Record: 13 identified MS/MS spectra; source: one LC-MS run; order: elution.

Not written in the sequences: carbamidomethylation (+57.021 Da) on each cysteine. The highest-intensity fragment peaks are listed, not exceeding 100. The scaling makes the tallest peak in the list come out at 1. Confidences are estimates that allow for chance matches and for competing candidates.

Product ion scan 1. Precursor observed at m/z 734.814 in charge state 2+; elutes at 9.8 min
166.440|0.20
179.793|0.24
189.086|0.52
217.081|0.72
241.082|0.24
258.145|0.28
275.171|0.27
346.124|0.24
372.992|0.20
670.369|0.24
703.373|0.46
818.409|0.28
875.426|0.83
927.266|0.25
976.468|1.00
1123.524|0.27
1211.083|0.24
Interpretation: SEEM(+15.99)TGDNTNVQK (99%)
Matched intensity: 71%
Cleavages seen: 7 of 12
Neutral mass: 1467.613 Da
Labelled peaks:
* 189.09 = a2
* 217.08 = b2
* 258.15 = y2-NH3
* 275.17 = y2
* 346.12 = b3
* 703.37 = y6
* 818.41 = y7
* 875.43 = y8
* 976.47 = y9

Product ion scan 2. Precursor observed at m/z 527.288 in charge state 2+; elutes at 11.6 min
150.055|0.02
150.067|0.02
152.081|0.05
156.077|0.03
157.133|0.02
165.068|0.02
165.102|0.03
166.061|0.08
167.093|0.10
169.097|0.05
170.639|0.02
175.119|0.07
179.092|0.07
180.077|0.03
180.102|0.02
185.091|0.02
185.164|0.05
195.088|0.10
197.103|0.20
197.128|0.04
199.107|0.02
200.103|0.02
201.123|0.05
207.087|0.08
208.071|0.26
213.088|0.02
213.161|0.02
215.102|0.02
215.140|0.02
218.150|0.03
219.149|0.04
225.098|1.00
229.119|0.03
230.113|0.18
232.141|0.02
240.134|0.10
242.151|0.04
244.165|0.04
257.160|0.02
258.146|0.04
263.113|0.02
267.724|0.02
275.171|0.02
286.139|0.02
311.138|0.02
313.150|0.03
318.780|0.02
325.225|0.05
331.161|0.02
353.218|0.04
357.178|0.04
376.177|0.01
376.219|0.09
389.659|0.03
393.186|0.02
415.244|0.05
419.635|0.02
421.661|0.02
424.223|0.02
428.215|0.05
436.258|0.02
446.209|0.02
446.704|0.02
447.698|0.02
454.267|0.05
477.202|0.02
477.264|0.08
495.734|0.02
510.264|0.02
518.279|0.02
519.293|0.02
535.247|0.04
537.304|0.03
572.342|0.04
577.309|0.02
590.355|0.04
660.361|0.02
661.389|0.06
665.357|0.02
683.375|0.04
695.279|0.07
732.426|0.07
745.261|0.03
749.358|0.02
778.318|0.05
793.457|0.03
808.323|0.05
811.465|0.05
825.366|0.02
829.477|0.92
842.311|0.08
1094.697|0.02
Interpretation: SHPAALTTQK (99%)
Matched intensity: 59%
Cleavages seen: 7 of 9
Neutral mass: 1052.561 Da
Labelled peaks:
* 169.10 = int PA
* 197.10 = a2
* 197.13 = int LT-H2O
* 207.09 = b2-H2O
* 215.14 = int LT
* 225.10 = b2
* 230.11 = int TQ
* 240.13 = int PAA
* 257.16 = y2-H2O
* 258.15 = y2-NH3
* 275.17 = y2
* 313.15 = int TTQ-H2O
* 331.16 = int TTQ
* 353.22 = int PAAL
* 376.22 = y3
* 393.19 = b4
* 415.24 = y8(2+)
* 446.21 = b5-H2O
* 454.27 = int PAALT
* 477.26 = y4
* 518.28 = prec-H2O(2+)
* 572.34 = y5-H2O
* 577.31 = b6
* 590.36 = y5
* 661.39 = y6
* 732.43 = y7
* 811.47 = y8-H2O
* 829.48 = y8

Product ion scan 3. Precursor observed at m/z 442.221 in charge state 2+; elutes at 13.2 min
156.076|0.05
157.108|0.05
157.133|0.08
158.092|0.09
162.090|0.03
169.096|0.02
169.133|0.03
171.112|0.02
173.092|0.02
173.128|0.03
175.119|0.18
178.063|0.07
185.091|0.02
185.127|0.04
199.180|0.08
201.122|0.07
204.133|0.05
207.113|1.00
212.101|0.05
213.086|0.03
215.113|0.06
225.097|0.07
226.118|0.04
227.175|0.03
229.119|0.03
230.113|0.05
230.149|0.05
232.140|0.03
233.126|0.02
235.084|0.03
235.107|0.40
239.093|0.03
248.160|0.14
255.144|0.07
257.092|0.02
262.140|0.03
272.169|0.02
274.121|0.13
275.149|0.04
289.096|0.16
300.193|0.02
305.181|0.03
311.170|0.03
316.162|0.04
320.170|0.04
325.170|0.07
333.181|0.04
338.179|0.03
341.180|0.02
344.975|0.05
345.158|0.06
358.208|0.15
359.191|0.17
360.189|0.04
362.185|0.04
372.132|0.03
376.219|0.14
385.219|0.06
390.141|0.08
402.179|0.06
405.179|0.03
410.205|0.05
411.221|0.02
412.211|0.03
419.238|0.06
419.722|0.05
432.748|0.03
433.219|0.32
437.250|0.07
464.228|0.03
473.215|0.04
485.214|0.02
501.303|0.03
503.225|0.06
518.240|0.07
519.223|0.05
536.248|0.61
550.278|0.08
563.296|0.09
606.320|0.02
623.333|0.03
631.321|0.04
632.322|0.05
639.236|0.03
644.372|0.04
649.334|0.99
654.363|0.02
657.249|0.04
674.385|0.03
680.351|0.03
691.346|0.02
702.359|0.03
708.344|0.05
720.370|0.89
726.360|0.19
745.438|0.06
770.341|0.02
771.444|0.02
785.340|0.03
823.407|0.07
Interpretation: YALCQTK (99%)
Matched intensity: 66%
Cleavages seen: 5 of 6
Neutral mass: 882.427 Da
Labelled peaks:
* 157.13 = int AL-CO
* 185.13 = int AL
* 207.11 = a2
* 212.10 = int QT-H2O
* 230.11 = int QT
* 230.15 = y2-H2O
* 235.11 = b2
* 248.16 = y2
* 274.12 = int LC
* 289.10 = int CQ
* 316.16 = y5-H2O(2+)
* 325.17 = y5(2+)
* 345.16 = int ALC
* 358.21 = y3-H2O
* 359.19 = y3-NH3
* 372.13 = int CQT-H2O
* 376.22 = y3
* 390.14 = int CQT
* 402.18 = int LCQ
* 433.22 = prec-H2O(2+)
* 473.22 = int ALCQ
* 503.23 = int LCQT
* 518.24 = y4-H2O
* 519.22 = y4-NH3
* 536.25 = y4
* 631.32 = y5-H2O
* 649.33 = y5
* 702.36 = y6-H2O
* 720.37 = y6

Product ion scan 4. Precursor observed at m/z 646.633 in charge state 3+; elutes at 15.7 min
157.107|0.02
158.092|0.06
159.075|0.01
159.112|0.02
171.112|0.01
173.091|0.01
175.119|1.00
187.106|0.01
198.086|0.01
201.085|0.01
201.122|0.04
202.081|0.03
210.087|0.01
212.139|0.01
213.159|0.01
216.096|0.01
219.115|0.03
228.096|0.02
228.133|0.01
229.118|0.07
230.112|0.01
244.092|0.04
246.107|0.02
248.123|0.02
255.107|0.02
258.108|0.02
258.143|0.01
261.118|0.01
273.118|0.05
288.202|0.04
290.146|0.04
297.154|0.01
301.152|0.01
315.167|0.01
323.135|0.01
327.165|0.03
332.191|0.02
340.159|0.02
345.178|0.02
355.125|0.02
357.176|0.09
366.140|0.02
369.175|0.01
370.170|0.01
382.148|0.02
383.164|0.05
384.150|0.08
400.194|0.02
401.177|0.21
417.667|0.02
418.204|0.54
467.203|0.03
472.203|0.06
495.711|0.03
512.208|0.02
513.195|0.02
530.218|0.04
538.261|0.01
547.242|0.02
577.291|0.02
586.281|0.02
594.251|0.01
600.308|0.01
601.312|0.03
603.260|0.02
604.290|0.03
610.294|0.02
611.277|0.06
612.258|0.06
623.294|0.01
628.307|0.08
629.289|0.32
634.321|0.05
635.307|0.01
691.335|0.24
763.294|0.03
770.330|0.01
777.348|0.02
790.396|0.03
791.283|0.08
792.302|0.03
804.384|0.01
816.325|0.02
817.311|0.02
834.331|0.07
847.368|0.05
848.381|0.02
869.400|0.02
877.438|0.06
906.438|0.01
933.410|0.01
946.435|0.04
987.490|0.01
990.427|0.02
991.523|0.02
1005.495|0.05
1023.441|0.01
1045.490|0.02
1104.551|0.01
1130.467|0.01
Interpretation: M(+15.99)VGESNEAVGASVGGGTSGQK (99%)
Matched intensity: 16%
Cleavages seen: 10 of 20
Neutral mass: 1936.877 Da
Labelled peaks:
* 219.12 = a2
* 258.14 = y2-NH3
* 315.17 = y3-NH3
* 332.19 = y3
* 369.18 = b4-CH4SO
* 577.29 = y6
* 634.32 = y7
* 691.34 = y8
* 763.29 = b7
* 770.33 = b8-CH4SO
* 790.40 = y9
* 816.33 = b8-H2O
* 817.31 = b8-NH3
* 834.33 = b8
* 869.40 = b9-CH4SO
* 877.44 = y10
* 933.41 = b9
* 987.49 = y12-H2O
* 990.43 = b10
* 1005.50 = y12
* 1104.55 = y13
* 1130.47 = b12-H2O

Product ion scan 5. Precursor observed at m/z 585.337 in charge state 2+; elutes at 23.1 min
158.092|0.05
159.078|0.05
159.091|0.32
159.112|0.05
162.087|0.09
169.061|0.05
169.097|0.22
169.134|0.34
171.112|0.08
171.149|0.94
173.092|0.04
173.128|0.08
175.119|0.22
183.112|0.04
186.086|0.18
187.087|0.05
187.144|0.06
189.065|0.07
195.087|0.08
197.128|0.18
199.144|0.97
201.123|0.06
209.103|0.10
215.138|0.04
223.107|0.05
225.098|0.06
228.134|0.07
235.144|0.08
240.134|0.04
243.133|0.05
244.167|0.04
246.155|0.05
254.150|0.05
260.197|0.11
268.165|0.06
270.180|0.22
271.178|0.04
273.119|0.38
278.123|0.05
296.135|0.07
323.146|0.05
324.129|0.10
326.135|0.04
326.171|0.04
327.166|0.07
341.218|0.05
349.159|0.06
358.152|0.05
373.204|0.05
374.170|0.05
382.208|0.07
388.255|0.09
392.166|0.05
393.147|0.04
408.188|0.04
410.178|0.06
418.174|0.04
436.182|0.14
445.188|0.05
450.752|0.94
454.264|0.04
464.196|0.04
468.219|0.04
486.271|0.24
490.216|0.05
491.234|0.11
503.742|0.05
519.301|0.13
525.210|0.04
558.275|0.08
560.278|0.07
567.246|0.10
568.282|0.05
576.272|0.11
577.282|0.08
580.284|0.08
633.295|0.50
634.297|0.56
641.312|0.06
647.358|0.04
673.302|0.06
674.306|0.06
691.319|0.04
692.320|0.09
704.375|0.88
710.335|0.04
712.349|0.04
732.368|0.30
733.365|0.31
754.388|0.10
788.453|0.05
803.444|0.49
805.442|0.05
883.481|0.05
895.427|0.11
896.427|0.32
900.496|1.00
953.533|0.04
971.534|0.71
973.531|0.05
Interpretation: VVAPVGQMQLK (99%)
Matched intensity: 53%
Cleavages seen: 8 of 10
Neutral mass: 1168.659 Da
Labelled peaks:
* 158.09 = int GQ-CO
* 169.10 = int AP
* 169.13 = int PV-CO
* 171.11 = int VA
* 171.15 = a2
* 186.09 = int GQ
* 197.13 = int PV
* 199.14 = b2
* 254.15 = int PVG
* 260.20 = y2
* 268.17 = int VAP
* 270.18 = b3
* 382.21 = int PVGQ
* 388.26 = y3
* 445.19 = int GQMQ
* 450.75 = y8(2+)
* 486.27 = y9(2+)
* 519.30 = y4
* 647.36 = y5
* 704.38 = y6
* 803.44 = y7
* 900.50 = y8
* 971.53 = y9

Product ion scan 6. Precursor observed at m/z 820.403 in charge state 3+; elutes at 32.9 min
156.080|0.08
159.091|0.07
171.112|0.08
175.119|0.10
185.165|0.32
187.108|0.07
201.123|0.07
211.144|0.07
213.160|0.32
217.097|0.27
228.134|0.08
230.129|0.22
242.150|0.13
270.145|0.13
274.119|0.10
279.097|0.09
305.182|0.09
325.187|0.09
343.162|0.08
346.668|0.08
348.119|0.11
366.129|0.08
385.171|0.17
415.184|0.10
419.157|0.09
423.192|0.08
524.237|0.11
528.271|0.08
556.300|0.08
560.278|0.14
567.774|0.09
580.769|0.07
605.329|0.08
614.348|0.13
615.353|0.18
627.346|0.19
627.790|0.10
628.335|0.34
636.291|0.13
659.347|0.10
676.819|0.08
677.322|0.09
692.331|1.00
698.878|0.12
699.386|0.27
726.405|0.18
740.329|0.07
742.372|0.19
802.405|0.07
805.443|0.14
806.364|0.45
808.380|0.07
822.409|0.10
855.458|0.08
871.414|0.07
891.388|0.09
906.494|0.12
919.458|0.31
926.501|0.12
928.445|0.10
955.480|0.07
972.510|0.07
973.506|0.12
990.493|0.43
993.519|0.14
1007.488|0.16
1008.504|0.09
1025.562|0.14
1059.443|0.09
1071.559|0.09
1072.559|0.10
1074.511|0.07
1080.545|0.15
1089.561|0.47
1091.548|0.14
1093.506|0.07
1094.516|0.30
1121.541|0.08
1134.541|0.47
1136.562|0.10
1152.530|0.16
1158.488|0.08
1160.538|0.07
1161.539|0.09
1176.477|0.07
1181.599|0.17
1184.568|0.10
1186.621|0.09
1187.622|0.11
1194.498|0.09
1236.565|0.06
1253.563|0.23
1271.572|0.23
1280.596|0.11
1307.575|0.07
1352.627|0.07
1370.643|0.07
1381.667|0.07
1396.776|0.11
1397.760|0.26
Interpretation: LVVDEAVNDDNSVVALNPATM(+15.99)EK (99%)
Matched intensity: 41%
Cleavages seen: 12 of 22
Neutral mass: 2458.187 Da
Labelled peaks:
* 185.17 = a2
* 213.16 = b2
* 270.15 = int PAT
* 325.19 = int LNP
* 346.67 = y6(2+)
* 415.18 = int VDEA
* 423.19 = y3
* 524.24 = y4
* 556.30 = b5
* 628.34 = y6-CH4SO
* 692.33 = y6
* 726.41 = b7
* 742.37 = y7-CH4SO
* 806.36 = y7
* 855.46 = y8-CH4SO
* 919.46 = y8
* 926.50 = y9-CH4SO
* 955.48 = b9
* 990.49 = y9
* 1025.56 = y10-CH4SO
* 1071.56 = y10-H2O
* 1072.56 = y10-H2O 13C
* 1089.56 = y10
* 1253.56 = b12-H2O
* 1271.57 = b12
* 1352.63 = b13-H2O
* 1370.64 = b13

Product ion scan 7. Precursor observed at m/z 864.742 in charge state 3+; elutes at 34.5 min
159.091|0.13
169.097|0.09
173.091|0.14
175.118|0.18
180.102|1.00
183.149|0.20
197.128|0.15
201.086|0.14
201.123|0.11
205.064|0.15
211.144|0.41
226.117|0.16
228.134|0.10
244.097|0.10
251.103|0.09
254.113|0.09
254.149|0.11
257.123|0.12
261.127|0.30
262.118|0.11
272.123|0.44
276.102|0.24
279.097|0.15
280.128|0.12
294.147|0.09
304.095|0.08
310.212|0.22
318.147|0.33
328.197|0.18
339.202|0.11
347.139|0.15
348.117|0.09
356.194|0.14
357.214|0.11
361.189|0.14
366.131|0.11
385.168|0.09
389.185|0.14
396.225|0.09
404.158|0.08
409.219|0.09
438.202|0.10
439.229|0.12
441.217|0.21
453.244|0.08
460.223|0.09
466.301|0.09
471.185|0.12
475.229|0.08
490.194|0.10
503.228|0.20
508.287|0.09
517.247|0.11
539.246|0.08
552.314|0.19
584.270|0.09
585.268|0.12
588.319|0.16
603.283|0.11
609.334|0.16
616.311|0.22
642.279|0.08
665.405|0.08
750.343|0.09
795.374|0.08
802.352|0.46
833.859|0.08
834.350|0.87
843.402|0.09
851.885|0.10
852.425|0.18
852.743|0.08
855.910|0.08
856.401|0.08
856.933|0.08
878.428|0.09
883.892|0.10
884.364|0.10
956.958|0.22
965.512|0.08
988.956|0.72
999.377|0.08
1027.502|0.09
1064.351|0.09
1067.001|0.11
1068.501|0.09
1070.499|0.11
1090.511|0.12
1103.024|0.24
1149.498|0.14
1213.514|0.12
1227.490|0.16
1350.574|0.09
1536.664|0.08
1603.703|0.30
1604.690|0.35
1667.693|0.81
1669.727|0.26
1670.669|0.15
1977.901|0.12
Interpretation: IM(+15.99)GAAGVPLVPGYHGDEQDIDFM(+15.99)K (99%)
Matched intensity: 42%
Cleavages seen: 12 of 23
Neutral mass: 2591.204 Da
Labelled peaks:
* 197.13 = b2-CH4SO
* 228.13 = int AGV
* 254.15 = b3-CH4SO
* 257.12 = int GAAG
* 261.13 = b2
* 276.10 = int M(+15.99)GA
* 294.15 = y2
* 310.21 = int VPL
* 318.15 = b3
* 347.14 = int M(+15.99)GAA
* 361.19 = a4
* 389.19 = b4
* 396.23 = b5-CH4SO
* 441.22 = y3
* 453.24 = b6-CH4SO
* 460.22 = b5
* 517.25 = b6
* 552.31 = b7-CH4SO
* 588.32 = a7
* 616.31 = b7
* 802.35 = y14-CH4SO(2+)
* 834.35 = y14(2+)
* 851.89 = y15-CH4SO(2+)
* 883.89 = y15(2+)
* 956.96 = y17-CH4SO(2+)
* 988.96 = y17(2+)
* 1067.00 = y19(2+)
* 1213.51 = y10
* 1350.57 = y11
* 1603.70 = y14-CH4SO
* 1667.69 = y14

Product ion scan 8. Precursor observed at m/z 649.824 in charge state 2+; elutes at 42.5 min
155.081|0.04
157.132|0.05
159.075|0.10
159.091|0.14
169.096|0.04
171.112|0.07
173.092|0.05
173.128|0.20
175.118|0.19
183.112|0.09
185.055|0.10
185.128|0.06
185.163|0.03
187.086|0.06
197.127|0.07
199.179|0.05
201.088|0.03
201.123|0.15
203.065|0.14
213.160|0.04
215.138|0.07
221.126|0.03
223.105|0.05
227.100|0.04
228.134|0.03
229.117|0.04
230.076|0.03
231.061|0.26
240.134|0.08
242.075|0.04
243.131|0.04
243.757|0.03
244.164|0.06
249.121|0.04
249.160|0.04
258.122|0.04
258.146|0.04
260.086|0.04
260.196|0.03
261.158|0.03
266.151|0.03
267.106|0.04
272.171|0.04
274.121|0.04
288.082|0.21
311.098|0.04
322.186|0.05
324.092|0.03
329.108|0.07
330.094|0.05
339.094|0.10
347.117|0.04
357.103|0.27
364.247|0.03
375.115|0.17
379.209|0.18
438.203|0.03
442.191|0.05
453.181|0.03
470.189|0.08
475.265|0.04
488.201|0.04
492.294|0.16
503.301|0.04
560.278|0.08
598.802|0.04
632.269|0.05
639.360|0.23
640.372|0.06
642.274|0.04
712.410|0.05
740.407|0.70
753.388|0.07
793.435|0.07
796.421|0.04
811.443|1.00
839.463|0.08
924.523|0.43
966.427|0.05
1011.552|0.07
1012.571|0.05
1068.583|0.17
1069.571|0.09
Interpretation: DDGSLATFIGFR (99%)
Matched intensity: 69%
Cleavages seen: 10 of 11
Neutral mass: 1297.633 Da
Labelled peaks:
* 155.08 = int AT-H2O
* 157.13 = int LA-CO
* 171.11 = int IG
* 173.09 = int AT
* 173.13 = int SL-CO
* 175.12 = y1
* 183.11 = int SL-H2O
* 185.13 = int LA
* 201.12 = int SL
* 203.07 = a2
* 221.13 = int TF-CO
* 231.06 = b2
* 240.13 = int GSL-H2O
* 249.12 = int TF
* 258.15 = int GSL
* 260.09 = a3
* 261.16 = int FI
* 288.08 = b3
* 322.19 = y2
* 347.12 = a4
* 357.10 = b4-H2O
* 375.12 = b4
* 379.21 = y3
* 470.19 = b5-H2O
* 475.27 = y4-NH3
* 488.20 = b5
* 492.29 = y4
* 639.36 = y5
* 642.27 = b7-H2O
* 740.41 = y6
* 793.44 = y7-H2O
* 811.44 = y7
* 924.52 = y8
* 1011.55 = y9
* 1068.58 = y10

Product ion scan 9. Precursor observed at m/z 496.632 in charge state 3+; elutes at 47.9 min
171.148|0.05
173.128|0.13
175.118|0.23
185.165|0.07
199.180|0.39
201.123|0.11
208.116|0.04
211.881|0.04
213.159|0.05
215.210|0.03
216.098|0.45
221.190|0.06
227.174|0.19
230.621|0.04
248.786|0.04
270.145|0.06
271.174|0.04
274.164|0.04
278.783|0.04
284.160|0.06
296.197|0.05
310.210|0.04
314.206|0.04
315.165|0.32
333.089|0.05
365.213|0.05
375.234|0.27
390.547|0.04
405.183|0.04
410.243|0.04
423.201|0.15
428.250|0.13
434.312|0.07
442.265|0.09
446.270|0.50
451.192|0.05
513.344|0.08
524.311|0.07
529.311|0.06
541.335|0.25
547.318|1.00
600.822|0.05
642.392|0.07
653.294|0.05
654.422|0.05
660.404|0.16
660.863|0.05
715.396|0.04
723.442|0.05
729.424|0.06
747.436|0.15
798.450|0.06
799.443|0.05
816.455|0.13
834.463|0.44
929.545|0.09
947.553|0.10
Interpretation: LISQVISSLTASLR (99%)
Matched intensity: 81%
Cleavages seen: 11 of 13
Neutral mass: 1486.874 Da
Labelled peaks:
* 173.13 = int IS-CO
* 175.12 = y1
* 185.17 = int VI-CO
* 199.18 = a2
* 201.12 = int IS
* 213.16 = int VI
* 216.10 = int SQ
* 227.17 = b2
* 271.17 = y2-NH3
* 274.16 = y5(2+)
* 296.20 = b3-H2O
* 314.21 = b3
* 315.17 = int SQV
* 365.21 = y7-H2O(2+)
* 375.23 = y3
* 428.25 = int ISQV
* 442.27 = b4
* 446.27 = y4
* 524.31 = b5-NH3
* 529.31 = y5-H2O
* 541.34 = b5
* 547.32 = y5
* 642.39 = y6-H2O
* 654.42 = b6
* 660.40 = y6
* 723.44 = b7-H2O
* 729.42 = y7-H2O
* 747.44 = y7
* 816.46 = y8-H2O
* 834.46 = y8
* 929.55 = y9-H2O
* 947.55 = y9

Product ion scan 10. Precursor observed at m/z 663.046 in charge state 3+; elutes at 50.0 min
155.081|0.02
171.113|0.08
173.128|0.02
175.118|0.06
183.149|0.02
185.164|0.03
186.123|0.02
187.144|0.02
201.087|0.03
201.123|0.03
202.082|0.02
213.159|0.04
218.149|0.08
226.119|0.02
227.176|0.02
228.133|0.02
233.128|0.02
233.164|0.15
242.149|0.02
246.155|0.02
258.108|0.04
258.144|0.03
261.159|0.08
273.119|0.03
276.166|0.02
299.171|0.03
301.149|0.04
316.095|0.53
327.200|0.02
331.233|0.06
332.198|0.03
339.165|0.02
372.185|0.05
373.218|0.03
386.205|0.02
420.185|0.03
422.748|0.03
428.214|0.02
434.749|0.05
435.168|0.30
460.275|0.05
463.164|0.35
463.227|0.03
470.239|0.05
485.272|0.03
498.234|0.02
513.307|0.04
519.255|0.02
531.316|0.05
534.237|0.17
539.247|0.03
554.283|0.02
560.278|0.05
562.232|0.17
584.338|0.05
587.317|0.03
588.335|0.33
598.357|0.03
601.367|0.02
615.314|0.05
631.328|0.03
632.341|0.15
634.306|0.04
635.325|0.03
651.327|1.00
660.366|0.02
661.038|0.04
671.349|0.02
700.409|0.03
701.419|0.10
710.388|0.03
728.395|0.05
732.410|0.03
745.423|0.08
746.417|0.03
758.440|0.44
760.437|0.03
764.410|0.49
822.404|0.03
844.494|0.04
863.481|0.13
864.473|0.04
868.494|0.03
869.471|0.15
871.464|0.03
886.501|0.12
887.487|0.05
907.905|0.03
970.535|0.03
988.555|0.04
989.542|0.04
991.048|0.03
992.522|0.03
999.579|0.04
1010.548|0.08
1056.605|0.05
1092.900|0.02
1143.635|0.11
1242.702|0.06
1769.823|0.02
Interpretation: LFASNVLVSGLQGLGAEIAK (99%)
Matched intensity: 37%
Cleavages seen: 15 of 19
Neutral mass: 1986.116 Da
Labelled peaks:
* 201.12 = y2-NH3
* 218.15 = y2
* 228.13 = int GLG
* 233.16 = a2
* 242.15 = int LGA
* 258.11 = int GAE
* 258.14 = int SGL
* 261.16 = b2
* 273.12 = int ASN
* 299.17 = int GLQ
* 301.15 = int SNV
* 327.20 = int NVL
* 331.23 = y3
* 332.20 = b3
* 372.19 = int ASNV
* 386.21 = int SGLQ
* 420.19 = int FASN
* 434.75 = y9-H2O(2+)
* 460.28 = y4
* 513.31 = y5-H2O
* 531.32 = y5
* 588.34 = y6
* 615.31 = b6-NH3
* 632.34 = b6
* 701.42 = y7
* 728.40 = b7-NH3
* 745.42 = b7
* 758.44 = y8
* 844.49 = b8
* 868.49 = y9-H2O
* 869.47 = y9-NH3
* 886.50 = y9
* 970.54 = b10-H2O
* 988.56 = b10
* 999.58 = y10
* 1056.61 = y11
* 1143.64 = y12
* 1242.70 = y13

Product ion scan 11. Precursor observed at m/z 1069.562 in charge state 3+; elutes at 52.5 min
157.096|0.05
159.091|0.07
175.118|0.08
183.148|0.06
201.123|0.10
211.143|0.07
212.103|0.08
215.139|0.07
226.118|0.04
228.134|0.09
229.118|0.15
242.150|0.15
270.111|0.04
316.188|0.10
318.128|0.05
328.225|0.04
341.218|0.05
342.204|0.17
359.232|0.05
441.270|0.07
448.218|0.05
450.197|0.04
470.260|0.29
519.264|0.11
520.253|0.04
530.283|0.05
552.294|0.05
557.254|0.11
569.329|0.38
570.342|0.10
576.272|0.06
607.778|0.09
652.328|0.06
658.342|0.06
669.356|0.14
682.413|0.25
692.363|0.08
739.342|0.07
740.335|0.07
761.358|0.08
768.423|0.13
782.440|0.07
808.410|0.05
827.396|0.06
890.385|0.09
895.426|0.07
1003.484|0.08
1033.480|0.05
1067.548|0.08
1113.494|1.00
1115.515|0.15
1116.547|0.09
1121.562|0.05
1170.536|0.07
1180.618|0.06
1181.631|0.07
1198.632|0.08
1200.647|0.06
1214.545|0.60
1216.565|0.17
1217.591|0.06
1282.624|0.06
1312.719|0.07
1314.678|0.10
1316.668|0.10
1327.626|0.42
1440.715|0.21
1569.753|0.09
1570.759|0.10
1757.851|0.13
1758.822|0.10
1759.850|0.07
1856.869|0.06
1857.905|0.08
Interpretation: DLLQVLPNSSALVVSTEIITPNYYQGSER (99%)
Matched intensity: 60%
Cleavages seen: 15 of 28
Neutral mass: 3205.664 Da
Labelled peaks:
* 175.12 = y1
* 183.15 = int LP-CO
* 201.12 = a2
* 211.14 = int LP
* 212.10 = int PN
* 215.14 = int IT
* 228.13 = int QV
* 229.12 = b2
* 242.15 = int LQ
* 318.13 = int STE
* 328.23 = int IIT
* 341.22 = int LQV
* 342.20 = b3
* 448.22 = y4
* 470.26 = b4
* 552.29 = b5-NH3
* 557.25 = y9(2+)
* 569.33 = b5
* 576.27 = y5
* 607.78 = y10(2+)
* 682.41 = b6
* 739.34 = y6
* 827.40 = y14-NH3(2+)
* 1113.49 = y9
* 1214.55 = y10
* 1327.63 = y11
* 1440.72 = y12
* 1569.75 = y13
* 1570.76 = y13 13C
* 1757.85 = y15

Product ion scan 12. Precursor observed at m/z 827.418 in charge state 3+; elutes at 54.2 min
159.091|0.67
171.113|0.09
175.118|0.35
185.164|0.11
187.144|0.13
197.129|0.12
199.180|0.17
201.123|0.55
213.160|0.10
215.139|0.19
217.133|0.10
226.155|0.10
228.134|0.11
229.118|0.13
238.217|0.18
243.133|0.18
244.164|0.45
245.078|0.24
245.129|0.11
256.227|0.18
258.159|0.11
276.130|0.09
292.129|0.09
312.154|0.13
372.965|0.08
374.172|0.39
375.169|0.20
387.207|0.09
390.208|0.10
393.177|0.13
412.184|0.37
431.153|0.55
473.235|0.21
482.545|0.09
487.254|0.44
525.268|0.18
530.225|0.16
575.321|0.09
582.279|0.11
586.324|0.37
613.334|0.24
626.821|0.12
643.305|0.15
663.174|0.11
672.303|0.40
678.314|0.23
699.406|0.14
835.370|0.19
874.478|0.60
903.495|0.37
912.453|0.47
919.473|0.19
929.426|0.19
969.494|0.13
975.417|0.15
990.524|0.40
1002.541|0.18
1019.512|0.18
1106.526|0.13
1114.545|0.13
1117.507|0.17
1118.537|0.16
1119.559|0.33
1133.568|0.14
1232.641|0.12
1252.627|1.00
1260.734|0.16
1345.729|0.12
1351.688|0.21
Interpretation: (-17.03)-QTAQLM(+15.99)YQTALLESGFLLNDPK (99%)
Matched intensity: 32%
Cleavages seen: 13 of 21
Neutral mass: 2479.232 Da
Labelled peaks:
* 226.16 = y2-H2O
* 244.16 = y2
* 292.13 = int SGF
* 375.17 = int YQT-H2O
* 393.18 = int YQT
* 412.18 = b4
* 473.24 = y4
* 487.25 = y9-NH3(2+)
* 525.27 = b5
* 586.32 = y5
* 672.30 = b6
* 699.41 = y6
* 835.37 = b7
* 903.50 = y8
* 969.49 = y17-H2O(2+)
* 990.52 = y9
* 1117.51 = b10-H2O
* 1119.56 = y10
* 1232.64 = y11
* 1345.73 = y12

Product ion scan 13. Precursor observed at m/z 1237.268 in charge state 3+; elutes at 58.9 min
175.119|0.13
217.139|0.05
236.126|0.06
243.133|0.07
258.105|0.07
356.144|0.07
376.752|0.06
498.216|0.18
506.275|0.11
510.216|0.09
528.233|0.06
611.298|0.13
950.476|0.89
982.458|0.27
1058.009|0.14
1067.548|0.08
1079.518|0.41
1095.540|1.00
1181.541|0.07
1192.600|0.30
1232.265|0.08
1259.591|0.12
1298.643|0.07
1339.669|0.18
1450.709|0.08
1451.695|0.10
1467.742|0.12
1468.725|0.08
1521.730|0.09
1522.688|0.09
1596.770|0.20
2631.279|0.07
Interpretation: (-17.03)-QLLAHGYSEIPEEATYTNIEQFLEPLELCYR (90%)
Matched intensity: 79%
Cleavages seen: 13 of 30
Neutral mass: 3708.782 Da
Labelled peaks:
* 175.12 = y1
* 243.13 = int EI
* 356.14 = int PEE
* 498.22 = y3
* 528.23 = int PEEAT
* 611.30 = y4
* 950.48 = y7
* 982.46 = b9
* 1067.55 = a10
* 1079.52 = y8
* 1095.54 = b10
* 1192.60 = b11
* 1259.59 = b22(2+)
* 1339.67 = y10
* 1467.74 = y11
* 1521.73 = b14
* 1596.77 = y12
* 2631.28 = b23

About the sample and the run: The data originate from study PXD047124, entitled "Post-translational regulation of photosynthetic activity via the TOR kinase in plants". The sample is from Nicotiana benthamiana. The sample: material: leaf; treatment: biotin labelling; time: 2 h; extract: streptavidin enrichment of biotinylated proteins. Proteins were proteolysed with trypsin. Recorded with HCD fragmentation (instrument: Q Exactive).